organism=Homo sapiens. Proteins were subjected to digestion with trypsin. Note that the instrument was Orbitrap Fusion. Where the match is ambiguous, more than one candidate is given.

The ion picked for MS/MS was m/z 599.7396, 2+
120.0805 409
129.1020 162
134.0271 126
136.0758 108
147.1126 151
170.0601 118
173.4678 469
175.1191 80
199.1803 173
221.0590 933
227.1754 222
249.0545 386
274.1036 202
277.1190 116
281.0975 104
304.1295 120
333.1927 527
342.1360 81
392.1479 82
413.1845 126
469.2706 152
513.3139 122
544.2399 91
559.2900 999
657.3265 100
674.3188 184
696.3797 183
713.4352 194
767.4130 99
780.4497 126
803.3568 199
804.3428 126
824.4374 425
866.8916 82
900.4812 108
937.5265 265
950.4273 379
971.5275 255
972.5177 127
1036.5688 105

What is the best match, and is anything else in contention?
SC[Carboxymethyl]FEDPEWK (prob. 99%)

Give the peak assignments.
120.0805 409 Imm-F
129.1020 162 y1-H2O
134.0271 126 none
136.0758 108 none
147.1126 151 y1
170.0601 118 none
173.4678 469 none
175.1191 80 none
199.1803 173 none
221.0590 933 a2
227.1754 222 none
249.0545 386 b2
274.1036 202 none
277.1190 116 int. FE
281.0975 104 none
304.1295 120 none
333.1927 527 y2
342.1360 81 none
392.1479 82 int. FED
413.1845 126 int. PEW
469.2706 152 none
513.3139 122 none
544.2399 91 none
559.2900 999 y4
657.3265 100 none
674.3188 184 y5
696.3797 183 none
713.4352 194 none
767.4130 99 none
780.4497 126 none
803.3568 199 y6
804.3428 126 none
824.4374 425 none
866.8916 82 none
900.4812 108 none
937.5265 265 none
950.4273 379 y7
971.5275 255 none
972.5177 127 none
1036.5688 105 none

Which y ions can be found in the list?
y1, y2, y4, y5, y6 and y7.